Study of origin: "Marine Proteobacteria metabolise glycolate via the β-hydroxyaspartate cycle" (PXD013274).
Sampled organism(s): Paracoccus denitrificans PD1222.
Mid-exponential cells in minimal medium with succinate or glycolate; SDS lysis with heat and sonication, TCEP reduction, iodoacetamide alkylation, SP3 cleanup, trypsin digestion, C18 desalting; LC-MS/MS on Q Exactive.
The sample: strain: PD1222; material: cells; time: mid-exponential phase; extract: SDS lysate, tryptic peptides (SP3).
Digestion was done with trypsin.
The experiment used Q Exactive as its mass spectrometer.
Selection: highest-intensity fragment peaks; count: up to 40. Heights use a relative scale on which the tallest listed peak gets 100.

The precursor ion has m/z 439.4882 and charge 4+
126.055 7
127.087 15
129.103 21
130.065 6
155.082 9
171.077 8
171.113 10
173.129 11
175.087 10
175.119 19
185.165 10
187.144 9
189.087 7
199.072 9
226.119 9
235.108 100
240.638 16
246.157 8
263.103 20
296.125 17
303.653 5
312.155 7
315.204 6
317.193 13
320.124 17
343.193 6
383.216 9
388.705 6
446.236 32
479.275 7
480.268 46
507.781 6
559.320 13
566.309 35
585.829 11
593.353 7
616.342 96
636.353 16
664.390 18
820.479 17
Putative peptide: ESLGPTGVGHGVALPHAR, secure
Modifications: none; Elemental formula: C76H123N25O23; Theoretical neutral mass: 1753.9224 Da; Precursor error: +0.8 ppm; Matched intensity: 29%; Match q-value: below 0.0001; Protein's organism: Paracoccus denitrificans; Observed mass: 1753.924 Da; Order not shown by the fragments: E1-P5, G7-V8, G11-V12
Explained peaks:
m/z 175.119: y1
m/z 246.157: y2
m/z 383.216: y3
m/z 480.268: y4
m/z 240.638: y4^2+
m/z 593.353: y5
m/z 664.390: y6
m/z 820.479: y8
m/z 479.275: y9^2+
m/z 507.781: y10^2+
m/z 585.829: y12^2+
m/z 636.353: y13^2+
m/z 199.072: b2-18
m/z 312.155: b3-18
m/z 189.087: a2